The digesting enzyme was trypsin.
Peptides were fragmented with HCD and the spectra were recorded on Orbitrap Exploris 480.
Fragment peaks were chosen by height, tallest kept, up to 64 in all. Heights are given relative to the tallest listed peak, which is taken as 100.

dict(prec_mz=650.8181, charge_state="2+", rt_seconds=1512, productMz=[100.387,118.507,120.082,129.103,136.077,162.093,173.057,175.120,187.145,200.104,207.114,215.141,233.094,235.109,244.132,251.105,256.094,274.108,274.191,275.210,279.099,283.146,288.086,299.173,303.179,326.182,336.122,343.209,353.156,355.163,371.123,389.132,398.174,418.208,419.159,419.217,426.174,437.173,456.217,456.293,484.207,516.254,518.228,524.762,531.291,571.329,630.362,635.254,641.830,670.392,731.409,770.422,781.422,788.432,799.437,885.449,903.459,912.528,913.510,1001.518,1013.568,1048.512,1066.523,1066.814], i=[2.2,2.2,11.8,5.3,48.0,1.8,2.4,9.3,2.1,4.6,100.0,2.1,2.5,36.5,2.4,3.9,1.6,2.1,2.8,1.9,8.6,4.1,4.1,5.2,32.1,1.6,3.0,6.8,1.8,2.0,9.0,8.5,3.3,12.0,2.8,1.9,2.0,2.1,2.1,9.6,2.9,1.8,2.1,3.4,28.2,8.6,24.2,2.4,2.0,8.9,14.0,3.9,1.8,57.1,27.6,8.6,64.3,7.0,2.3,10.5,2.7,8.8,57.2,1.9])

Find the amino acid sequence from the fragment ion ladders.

The 2+ precursor at m/z 650.8181 corresponds to a neutral mass of 1299.622 Da.

The y-ion series, read from the C-terminus, with a start of 19.018 (water plus a proton):
y1 175.120: +156.102 = R
y(n) 303.179: +128.059 = a gap (could be Q, or A + G, in either order)
y(n) 418.208: +115.029 = D
y(n) 531.291: +113.083 = L/I
y(n) 630.362: +99.071 = V
y(n) 731.409: +101.047 = T
y(n) 788.432: +57.023 = G
y(n) 903.459: +115.027 = D
y(n) 1066.523: +163.064 = Y
Whole peptide (MH+) minus the last y ion: 234.11 = a gap (could be A + Y, or F + S, or H + P, in either order)

From a start of one proton (1.007), the b ions read from the N-terminal end:
b2 235.109: +234.102 = a gap (could be A + Y, or F + S, or H + P, in either order)
b3 398.174: +163.065 = Y

These singly charged ions give only part of the sequence: <234.102>YDGTVLD<128.059>R. Each L may be isoleucine.

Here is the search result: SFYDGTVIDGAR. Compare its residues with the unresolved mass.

- SF: calculated 234.100, observed 234.102
- GA: calculated 128.059, observed 128.059
The whole peptide comes to 1299.610 Da, against 1299.622 measured.

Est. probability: 99%
Interpreted peaks: 207.114 = a2, 903.459 = y9, 1066.523 = y10, 788.432 = y8, 136.077 = Imm-Y, 235.109 = b2, 303.179 = y3, 531.291 = y5, 630.362 = y6, 731.409 = y7, 418.208 = y4, 120.082 = Imm-F, 175.120 = y1, 1048.512 = y10-H2O, 279.099 = internal YD, 885.449 = y9-H2O, 770.422 = y8-H2O, 251.105 = internal YD-CO, 524.762 = y10-H2O++, 398.174 = b3, 336.122 = internal YDG, 437.173 = internal YDGT
Probably mixed in: DGDTIEVDIPAR/2 at m/z 650.83, with 173.057 = b2, 288.086 = b3, 343.209 = y3, 389.132 = b4, 456.293 = y4, 670.392 = y6, 799.437 = y7, 1013.568 = y9